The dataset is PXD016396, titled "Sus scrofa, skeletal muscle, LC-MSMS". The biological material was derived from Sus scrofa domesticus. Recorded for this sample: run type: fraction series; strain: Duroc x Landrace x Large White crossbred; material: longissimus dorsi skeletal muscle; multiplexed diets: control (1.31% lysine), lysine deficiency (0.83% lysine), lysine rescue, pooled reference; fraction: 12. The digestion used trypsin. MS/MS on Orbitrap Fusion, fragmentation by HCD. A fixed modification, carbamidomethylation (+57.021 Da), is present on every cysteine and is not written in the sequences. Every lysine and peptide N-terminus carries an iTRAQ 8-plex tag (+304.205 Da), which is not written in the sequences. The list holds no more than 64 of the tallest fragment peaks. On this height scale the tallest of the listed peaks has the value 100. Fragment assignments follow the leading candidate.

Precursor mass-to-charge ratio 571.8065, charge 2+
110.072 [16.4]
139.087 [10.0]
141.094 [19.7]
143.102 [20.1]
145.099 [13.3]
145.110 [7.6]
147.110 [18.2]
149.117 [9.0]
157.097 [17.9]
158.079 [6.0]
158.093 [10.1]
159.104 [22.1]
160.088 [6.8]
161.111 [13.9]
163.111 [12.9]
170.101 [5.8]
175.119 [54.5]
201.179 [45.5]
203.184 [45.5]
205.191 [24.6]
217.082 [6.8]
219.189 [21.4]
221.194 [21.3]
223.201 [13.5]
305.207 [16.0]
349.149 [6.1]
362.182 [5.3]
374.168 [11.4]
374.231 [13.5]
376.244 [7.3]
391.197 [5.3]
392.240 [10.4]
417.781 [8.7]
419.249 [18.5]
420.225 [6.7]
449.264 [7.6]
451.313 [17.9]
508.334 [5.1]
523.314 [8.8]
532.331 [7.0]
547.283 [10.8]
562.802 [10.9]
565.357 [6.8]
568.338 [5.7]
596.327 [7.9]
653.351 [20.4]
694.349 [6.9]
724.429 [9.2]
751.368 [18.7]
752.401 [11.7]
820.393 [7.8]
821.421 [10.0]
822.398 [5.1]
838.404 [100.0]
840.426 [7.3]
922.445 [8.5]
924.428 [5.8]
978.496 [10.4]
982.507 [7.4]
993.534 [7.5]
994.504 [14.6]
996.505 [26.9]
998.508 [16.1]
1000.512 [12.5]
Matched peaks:
y1: 175.119
b4: 653.351
y7: 751.368
y3-NH3: 374.168
precursor-H2O(2+): 562.802
y5: 547.283
b1: 392.240
y1-NH3: 158.093
b3: 596.327
b2: 449.264
y6: 694.349
a3: 568.338
y3: 391.197
ID: SGFGVSER
Assignment confidence: 0.99
Modified residues: only the fixed ones; Elemental formula: C42[13C]7H79N14[15N]O16; Calculated mass: 1141.6034 Da; Matched intensity: 19%; Residues the ladder does not order: S6-E7